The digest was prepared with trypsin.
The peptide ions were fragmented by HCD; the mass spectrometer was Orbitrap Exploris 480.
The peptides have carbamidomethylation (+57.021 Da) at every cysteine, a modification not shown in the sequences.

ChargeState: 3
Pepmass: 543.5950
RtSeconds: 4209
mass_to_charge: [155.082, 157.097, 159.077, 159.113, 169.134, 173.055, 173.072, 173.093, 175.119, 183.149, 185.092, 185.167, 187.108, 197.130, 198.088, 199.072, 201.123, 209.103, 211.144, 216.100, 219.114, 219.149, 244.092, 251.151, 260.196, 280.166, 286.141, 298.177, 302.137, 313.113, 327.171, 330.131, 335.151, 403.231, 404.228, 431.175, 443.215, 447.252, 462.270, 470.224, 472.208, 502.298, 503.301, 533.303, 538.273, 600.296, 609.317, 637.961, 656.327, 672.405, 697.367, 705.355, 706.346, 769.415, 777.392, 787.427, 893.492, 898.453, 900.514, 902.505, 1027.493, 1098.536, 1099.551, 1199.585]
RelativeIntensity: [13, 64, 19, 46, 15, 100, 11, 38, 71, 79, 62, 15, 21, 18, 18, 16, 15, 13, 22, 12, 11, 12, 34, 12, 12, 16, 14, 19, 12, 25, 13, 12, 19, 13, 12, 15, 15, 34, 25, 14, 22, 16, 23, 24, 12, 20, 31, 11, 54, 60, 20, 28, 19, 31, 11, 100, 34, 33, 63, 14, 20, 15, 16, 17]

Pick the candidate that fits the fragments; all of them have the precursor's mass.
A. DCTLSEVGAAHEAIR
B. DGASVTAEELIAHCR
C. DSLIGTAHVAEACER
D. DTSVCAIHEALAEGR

Choice B (DGASVTAEELIAHCR).

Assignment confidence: 99%
Peak assignments: 173.055 = b2, 175.119 = y1, 216.100 = a3, 244.092 = b3, 302.137 = internal TAE, 313.113 = b4-H2O, 330.131 = internal AEE, 335.151 = y2, 431.175 = internal TAEE, 443.215 = internal AEEL, 472.208 = y3, 600.296 = y10++, 656.327 = y5, 769.415 = y6, 898.453 = y7, 1027.493 = y8, 1098.536 = y9, 1199.585 = y10